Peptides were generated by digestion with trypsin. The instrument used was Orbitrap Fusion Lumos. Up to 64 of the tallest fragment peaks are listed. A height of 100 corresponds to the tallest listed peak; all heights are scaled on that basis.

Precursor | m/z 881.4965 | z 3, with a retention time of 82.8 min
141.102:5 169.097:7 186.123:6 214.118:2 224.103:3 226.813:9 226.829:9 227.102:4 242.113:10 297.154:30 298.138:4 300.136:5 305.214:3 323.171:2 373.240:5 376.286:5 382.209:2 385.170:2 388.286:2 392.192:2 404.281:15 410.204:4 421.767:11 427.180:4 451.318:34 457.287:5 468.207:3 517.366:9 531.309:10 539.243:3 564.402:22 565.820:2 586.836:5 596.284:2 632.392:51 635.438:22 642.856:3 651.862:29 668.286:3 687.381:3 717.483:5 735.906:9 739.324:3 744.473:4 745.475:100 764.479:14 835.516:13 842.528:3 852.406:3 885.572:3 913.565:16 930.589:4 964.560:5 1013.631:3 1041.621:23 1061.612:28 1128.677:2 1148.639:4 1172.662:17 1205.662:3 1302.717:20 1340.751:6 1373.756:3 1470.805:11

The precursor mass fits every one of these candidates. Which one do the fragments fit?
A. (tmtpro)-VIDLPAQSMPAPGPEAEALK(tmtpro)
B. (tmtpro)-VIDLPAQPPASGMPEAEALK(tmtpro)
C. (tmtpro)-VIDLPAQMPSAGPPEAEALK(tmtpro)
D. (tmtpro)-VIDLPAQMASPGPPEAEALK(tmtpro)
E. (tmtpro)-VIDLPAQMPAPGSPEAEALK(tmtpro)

Which one? E, (tmtpro)-VIDLPAQMPAPGSPEAEALK(tmtpro).

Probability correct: 99%
Fragment matches: 451.318 = y1 | 564.402 = y2 | 635.438 = y3 | 764.479 = y4 | 835.516 = y5 | 964.560 = y6 | 1061.612 = y7 | 531.309 = y7^2 | 1148.639 = y8 | 1205.662 = y9 | 1302.717 = y10 | 651.862 = y10^2 | 1373.756 = y11 | 687.381 = y11^2 | 1470.805 = y12 | 735.906 = y12^2 | 404.281 = b1 | 517.366 = b2 | 632.392 = b3 | 745.475 = b4 | 842.528 = b5 | 913.565 = b6 | 1041.621 = b7 | 1172.662 = b8 | 1340.751 = b10 | 565.820 = y8-H2O^2 | 642.856 = y10-H2O^2 | 376.286 = a1 | 717.483 = a4 | 885.572 = a6 | 1013.631 = a7 | 141.102 = internal-PA-CO | 169.097 = internal-PA | 224.103 = internal-PGS-H2O | 227.102 = internal-PE | 242.113 = internal-PGS | 297.154 = internal-PAQ | 298.138 = internal-PEA | 300.136 = internal-MPA | 323.171 = internal-PAPG | 385.170 = internal-SPEA | 410.204 = internal-PAPGS | 427.180 = internal-PEAE | 468.207 = internal-PGSPE | 539.243 = internal-PGSPEA | 596.284 = internal-PAQMPA | 305.214 = tag ion